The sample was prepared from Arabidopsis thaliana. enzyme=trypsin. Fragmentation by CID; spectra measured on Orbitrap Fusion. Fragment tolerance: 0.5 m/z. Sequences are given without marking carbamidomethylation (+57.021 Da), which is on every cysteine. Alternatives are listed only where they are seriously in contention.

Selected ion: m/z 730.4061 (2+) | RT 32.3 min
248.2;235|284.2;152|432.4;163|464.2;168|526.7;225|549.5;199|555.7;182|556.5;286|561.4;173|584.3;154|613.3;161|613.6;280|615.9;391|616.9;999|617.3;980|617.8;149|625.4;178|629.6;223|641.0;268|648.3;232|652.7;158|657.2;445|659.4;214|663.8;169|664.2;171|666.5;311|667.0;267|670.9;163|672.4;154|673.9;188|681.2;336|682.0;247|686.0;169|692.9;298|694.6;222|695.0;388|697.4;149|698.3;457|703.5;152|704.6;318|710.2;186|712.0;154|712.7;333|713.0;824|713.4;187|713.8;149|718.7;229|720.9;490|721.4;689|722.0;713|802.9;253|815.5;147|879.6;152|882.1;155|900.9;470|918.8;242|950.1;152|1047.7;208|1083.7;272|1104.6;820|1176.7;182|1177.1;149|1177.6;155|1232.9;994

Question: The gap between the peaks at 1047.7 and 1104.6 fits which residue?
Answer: A gap of 56.9 fits glycine (G), residue mass 57.0.

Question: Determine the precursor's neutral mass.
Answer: The expression (m/z − 1.00728) × 2 evaluates to 1458.798 Da.

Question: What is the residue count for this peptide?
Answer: It has 13 residues.

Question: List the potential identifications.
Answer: VQKGEELSVIETK (0.99)

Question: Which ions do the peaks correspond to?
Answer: 248.2 is y2; 616.9 is y11^2+; 659.4 is y6-NH3; 681.2 is y12^2+; 721.4 is precursor-H2O^2+; 1047.7 is y9; 1083.7 is b10; 1104.6 is y10; 1232.9 is y11

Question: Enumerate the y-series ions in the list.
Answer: y2, y9, y10, y11 and y12.

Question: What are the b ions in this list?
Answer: b10.

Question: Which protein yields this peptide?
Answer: Magnesium-chelatase subunit ChlI-2, chloroplastic (CHLI2, Q5XF33), residues 159 to 171.